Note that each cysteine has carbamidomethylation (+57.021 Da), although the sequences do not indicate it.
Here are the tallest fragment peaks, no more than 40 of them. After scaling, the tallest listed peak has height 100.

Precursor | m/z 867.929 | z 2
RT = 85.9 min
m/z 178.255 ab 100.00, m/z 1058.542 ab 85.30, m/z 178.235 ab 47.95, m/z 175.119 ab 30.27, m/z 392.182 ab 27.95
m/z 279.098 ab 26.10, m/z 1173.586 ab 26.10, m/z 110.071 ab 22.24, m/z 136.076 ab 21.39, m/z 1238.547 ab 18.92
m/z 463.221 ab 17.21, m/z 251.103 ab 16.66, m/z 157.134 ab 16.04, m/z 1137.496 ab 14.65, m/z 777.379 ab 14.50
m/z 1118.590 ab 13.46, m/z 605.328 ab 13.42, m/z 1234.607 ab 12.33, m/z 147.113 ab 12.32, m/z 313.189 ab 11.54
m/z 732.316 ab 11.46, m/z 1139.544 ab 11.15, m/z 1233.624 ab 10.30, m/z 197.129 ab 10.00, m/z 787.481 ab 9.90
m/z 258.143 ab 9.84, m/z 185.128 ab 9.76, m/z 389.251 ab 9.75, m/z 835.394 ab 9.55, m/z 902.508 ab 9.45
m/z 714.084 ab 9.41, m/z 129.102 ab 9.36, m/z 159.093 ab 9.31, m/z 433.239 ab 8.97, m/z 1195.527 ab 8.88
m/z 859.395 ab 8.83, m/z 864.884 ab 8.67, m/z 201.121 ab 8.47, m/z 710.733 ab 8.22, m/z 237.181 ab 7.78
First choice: DYLAVDPALGDTDTLR
Certainty: 99%
Calculated mass: 1733.8472 Da; Bond coverage: 9 of 15; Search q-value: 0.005; Order not fixed by the main ion series: D1-Y2, P7-L9, G10-D11, T12-D13, T14-L15
Assignments:
  175.119 y1
  389.251 y3
  605.328 y5
  777.379 y7
  1058.542 y10
  1173.586 y11
  279.098 b2
  392.182 b3
  463.221 b4
  251.103 a2
  136.076 Imm-Y

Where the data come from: In terms of species, the sample is from Moorella thermoacetica ATCC 39073. Experimental condition: strain: ATCC 39073. Protein cleavage by trypsin. Precursors were fragmented using HCD; instrument: Orbitrap Fusion Lumos.